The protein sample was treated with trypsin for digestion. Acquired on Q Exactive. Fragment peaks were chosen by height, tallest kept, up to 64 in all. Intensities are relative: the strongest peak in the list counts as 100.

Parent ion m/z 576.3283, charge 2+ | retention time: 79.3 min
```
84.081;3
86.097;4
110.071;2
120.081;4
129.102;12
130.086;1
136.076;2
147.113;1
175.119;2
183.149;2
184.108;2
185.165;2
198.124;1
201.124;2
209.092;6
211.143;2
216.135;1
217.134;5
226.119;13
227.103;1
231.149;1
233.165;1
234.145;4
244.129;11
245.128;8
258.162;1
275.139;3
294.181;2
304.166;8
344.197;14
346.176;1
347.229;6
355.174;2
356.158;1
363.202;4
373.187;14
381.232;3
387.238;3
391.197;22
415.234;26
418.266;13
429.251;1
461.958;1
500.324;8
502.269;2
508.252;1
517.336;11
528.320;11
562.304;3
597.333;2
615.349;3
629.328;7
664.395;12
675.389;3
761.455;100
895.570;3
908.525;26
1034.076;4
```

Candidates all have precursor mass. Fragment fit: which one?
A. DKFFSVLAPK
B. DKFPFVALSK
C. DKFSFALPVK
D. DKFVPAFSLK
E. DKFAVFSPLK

B.

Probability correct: 99%
Explained peaks:
m/z 147.11: y1
m/z 234.15: y2
m/z 347.23: y3
m/z 418.27: y4
m/z 517.34: y5
m/z 761.46: y7
m/z 381.23: y7^2
m/z 908.53: y8
m/z 244.13: b2
m/z 391.20: b3
m/z 129.10: y1-18
m/z 130.09: y1-17
m/z 226.12: b2-18
m/z 227.10: b2-17
m/z 373.19: b3-18
m/z 216.14: a2
m/z 363.20: a3
m/z 201.12: int. LS
m/z 217.13: int. FP-28
m/z 245.13: int. FP
m/z 344.20: int. PFV
m/z 415.23: int. PFVA
m/z 528.32: int. PFVAL
m/z 615.35: int. PFVALS
m/z 84.08: immonium K-17
m/z 86.10: immonium L/I
m/z 120.08: immonium F